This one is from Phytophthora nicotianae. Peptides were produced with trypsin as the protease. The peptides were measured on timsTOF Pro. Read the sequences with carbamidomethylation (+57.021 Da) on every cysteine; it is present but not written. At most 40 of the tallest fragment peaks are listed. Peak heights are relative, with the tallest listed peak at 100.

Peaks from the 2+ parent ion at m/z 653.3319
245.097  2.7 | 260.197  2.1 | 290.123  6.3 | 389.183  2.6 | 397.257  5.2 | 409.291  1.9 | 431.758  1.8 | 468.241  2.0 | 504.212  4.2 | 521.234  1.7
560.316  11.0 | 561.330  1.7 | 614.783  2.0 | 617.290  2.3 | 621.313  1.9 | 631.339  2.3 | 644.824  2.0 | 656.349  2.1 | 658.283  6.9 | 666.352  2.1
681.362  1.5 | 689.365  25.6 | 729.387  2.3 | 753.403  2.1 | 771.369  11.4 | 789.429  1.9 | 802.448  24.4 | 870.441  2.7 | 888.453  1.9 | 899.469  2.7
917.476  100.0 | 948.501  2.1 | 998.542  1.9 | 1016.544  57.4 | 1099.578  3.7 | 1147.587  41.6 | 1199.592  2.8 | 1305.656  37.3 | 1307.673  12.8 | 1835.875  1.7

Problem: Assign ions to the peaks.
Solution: {"y2": 260.197, "y3": 397.257, "y4": 560.316, "y5": 689.365, "y6": 802.448, "y7": 917.476, "y8": 1016.544, "y9": 1147.587, "b4": 389.183, "b5": 504.212, "b6": 617.290, "y7-H2O": 899.469, "y8-H2O": 998.542, "parent-NH3²⁺": 644.824, "parent": 1305.656}

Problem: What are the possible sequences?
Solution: SAMVDLEYHLK
Certainty: confident

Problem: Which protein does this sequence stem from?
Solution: Uncharacterized protein (L915_11399, W2GK74), residues 353 to 363; the same sequence is also encoded elsewhere (other genes: 4).

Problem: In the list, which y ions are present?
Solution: y2, y3, y4, y5, y6, y7, y8 and y9.

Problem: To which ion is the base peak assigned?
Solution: m/z: 917.476 | Ion: y7 | Description: the last 7 residues (DLEYHLK), charge 1+

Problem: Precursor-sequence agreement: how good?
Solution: m/z (calc) = 653.3290; error = +4.4 ppm.